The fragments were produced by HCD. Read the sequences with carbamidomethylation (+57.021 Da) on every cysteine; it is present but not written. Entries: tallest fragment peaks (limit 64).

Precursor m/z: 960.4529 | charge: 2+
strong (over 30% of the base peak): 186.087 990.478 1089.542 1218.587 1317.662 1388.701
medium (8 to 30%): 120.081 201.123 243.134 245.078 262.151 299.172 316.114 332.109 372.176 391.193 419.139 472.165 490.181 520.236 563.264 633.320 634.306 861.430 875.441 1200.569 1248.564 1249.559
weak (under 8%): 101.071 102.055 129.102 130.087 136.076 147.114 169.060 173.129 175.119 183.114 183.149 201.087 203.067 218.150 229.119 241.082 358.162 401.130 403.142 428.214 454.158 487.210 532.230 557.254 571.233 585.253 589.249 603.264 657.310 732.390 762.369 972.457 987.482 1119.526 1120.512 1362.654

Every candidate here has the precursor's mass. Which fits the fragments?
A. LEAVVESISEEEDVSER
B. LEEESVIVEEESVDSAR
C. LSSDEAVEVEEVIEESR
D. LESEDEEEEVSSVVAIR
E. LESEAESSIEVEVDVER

Answer: C

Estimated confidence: 90%
Fragment matches:
- y10, 1218.587
- y9, 1089.542
- y11, 1317.662
- y8, 990.478
- y12, 1388.701
- y2, 262.151
- IE internal, 243.134
- y5, 633.320
- DEA internal, 316.114
- y7, 861.430
- y4, 520.236
- SSDE internal, 419.139
- DE internal, 245.078
- b2, 201.123
- y10-H2O, 1200.569
- y3, 391.193
- IEE internal, 372.176
- SDE internal, 332.109
- y6, 732.390
- a2, 173.129
- EA internal, 201.087
- b6, 603.264
- EVE internal, 358.162
- y1, 175.119
- imm E, 102.055
- VE internal, 229.119
- SD internal, 203.067
- b6-H2O, 585.253
- b2-H2O, 183.114
- b5, 532.230
- y8-H2O, 972.457